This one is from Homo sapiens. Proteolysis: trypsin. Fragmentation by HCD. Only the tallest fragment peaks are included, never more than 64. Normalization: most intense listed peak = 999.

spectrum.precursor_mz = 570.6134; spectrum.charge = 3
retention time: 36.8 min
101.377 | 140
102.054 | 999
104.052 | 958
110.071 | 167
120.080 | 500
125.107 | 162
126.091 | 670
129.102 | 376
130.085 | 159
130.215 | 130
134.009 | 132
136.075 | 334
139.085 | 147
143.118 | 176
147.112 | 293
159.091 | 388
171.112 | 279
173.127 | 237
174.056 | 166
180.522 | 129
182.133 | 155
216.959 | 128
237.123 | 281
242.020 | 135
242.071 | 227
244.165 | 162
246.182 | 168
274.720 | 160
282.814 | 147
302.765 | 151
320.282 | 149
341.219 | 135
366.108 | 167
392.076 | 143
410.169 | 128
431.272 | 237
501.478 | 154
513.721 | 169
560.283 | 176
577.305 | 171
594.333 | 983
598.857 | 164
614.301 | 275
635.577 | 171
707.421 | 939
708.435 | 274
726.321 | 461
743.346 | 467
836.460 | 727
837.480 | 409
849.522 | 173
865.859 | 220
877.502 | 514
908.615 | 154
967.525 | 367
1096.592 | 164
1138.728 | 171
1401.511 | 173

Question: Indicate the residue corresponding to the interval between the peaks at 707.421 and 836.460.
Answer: The match is glutamate (E): gap 129.039, residue mass 129.043.

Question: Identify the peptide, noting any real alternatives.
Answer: (+42.01)-KWQEEMELYRQK (99%)

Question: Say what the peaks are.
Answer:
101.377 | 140 n/a
102.054 | 999 E immonium
104.052 | 958 M immonium
110.071 | 167 n/a
120.080 | 500 n/a
125.107 | 162 n/a
126.091 | 670 n/a
129.102 | 376 y1-H2O
130.085 | 159 y1-NH3
130.215 | 130 n/a
134.009 | 132 n/a
136.075 | 334 Y immonium
139.085 | 147 n/a
143.118 | 176 a1
147.112 | 293 y1
159.091 | 388 W immonium
171.112 | 279 b1
173.127 | 237 n/a
174.056 | 166 n/a
180.522 | 129 n/a
182.133 | 155 n/a
216.959 | 128 n/a
237.123 | 281 n/a
242.020 | 135 n/a
242.071 | 227 n/a
244.165 | 162 n/a
246.182 | 168 n/a
274.720 | 160 n/a
282.814 | 147 n/a
302.765 | 151 n/a
320.282 | 149 n/a
341.219 | 135 n/a
366.108 | 167 n/a
392.076 | 143 n/a
410.169 | 128 n/a
431.272 | 237 y3
501.478 | 154 n/a
513.721 | 169 n/a
560.283 | 176 n/a
577.305 | 171 y4-NH3
594.333 | 983 y4
598.857 | 164 n/a
614.301 | 275 b4
635.577 | 171 n/a
707.421 | 939 y5
708.435 | 274 n/a
726.321 | 461 b5-NH3
743.346 | 467 b5
836.460 | 727 y6
837.480 | 409 n/a
849.522 | 173 n/a
865.859 | 220 n/a
877.502 | 514 n/a
908.615 | 154 n/a
967.525 | 367 n/a
1096.592 | 164 n/a
1138.728 | 171 n/a
1401.511 | 173 n/a

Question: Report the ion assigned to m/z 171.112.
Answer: m/z 171.112 is assigned as b1, that is, the first residue (K), charge 1+.

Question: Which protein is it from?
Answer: Apolipoprotein A-I (APOA1, P02647), residues 131 to 142.

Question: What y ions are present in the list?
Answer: y1, y3, y4, y5 and y6.